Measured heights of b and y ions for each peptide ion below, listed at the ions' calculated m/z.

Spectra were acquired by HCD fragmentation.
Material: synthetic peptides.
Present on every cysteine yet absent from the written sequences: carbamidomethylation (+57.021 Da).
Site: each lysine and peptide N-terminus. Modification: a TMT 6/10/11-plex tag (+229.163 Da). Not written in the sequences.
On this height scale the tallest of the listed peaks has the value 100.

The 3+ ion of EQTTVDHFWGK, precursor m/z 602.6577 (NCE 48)
[
• 359.213 68% <b1+>
• 376.276 39% <y1+>
• 433.297 100% <y2+>
• 487.271 58% <b2+>
• 520.764 5% <b7++>
• 588.319 39% <b3+>
• 619.377 51% <y3+>
• 689.367 46% <b4+>
• 766.445 12% <y4+>
• 788.435 11% <b5+>
• 903.462 58% <b6+>
]

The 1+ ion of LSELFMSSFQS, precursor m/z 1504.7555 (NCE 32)
[
• 343.254 22% <b1+>
• 430.286 13% <b2+>
• 559.329 62% <b3+>
• 672.413 82% <b4+>
• 819.481 100% <b5+>
• 950.522 67% <b6+>
• 1037.554 50% <b7+>
• 1124.586 26% <b8+>
• 1271.654 14% <b9+>
• 1399.713 25% <b10+>
]

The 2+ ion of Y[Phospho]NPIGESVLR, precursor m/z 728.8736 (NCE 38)
[
• 175.119 100% <y1+>
• 288.203 22% <y2+>
• 387.271 10% <y3+>
• 435.756 2% <y8++>
• 473.200 43% <b1+>
• 474.303 47% <y4+>
• 587.243 85% <b2+>
• 603.346 8% <y5+>
• 660.367 48% <y6+>
• 684.296 17% <b3+>
• 773.452 5% <y7+>
• 797.380 47% <b4+>
• 854.401 13% <b5+>
• 870.504 37% <y8+>
• 983.444 17% <b6+>
• 984.547 15% <y9+>
• 1070.476 7% <b7+>
• 1169.544 6% <b8+>
• 1282.628 11% <b9+>
]